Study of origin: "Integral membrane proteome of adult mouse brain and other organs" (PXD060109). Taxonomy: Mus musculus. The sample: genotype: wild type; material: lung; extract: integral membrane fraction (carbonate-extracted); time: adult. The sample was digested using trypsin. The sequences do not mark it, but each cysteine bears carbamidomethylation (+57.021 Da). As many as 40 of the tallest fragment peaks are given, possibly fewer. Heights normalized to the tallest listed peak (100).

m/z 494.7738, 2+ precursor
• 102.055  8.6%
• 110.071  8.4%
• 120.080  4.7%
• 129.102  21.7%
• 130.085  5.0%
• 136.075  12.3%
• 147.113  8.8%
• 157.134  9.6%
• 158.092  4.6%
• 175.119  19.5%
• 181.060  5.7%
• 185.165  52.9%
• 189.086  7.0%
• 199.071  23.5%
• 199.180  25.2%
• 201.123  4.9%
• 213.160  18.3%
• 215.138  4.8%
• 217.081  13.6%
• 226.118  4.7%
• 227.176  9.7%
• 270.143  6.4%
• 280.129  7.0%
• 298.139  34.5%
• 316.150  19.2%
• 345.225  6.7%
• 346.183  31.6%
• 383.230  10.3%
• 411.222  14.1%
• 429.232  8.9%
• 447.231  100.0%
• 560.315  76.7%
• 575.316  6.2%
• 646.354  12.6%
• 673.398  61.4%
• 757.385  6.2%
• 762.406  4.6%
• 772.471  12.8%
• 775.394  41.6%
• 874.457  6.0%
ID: ESVLITGGGR
Estimated confidence: 0.99
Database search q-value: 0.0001; From protein: Short-chain dehydrogenase/reductase 3 (Dhrs3, O88876); Position in protein: 39-48; Species: Mus musculus
Matched peaks: [(102.055, "a1+"), (158.092, "y1-NH3+"), (175.119, "y1+"), (185.165, "int. VL-CO"), (189.086, "a2+"), (199.071, "b2-H2O+"), (199.180, "int. LI-CO"), (213.160, "int. VL"), (215.138, "int. IT"), (217.081, "b2+"), (227.176, "int. LI"), (298.139, "b3-H2O+"), (316.150, "b3+"), (346.183, "y4+"), (411.222, "b4-H2O+"), (429.232, "b4+"), (447.231, "y5+"), (560.315, "y6+"), (673.398, "y7+"), (772.471, "y8+")]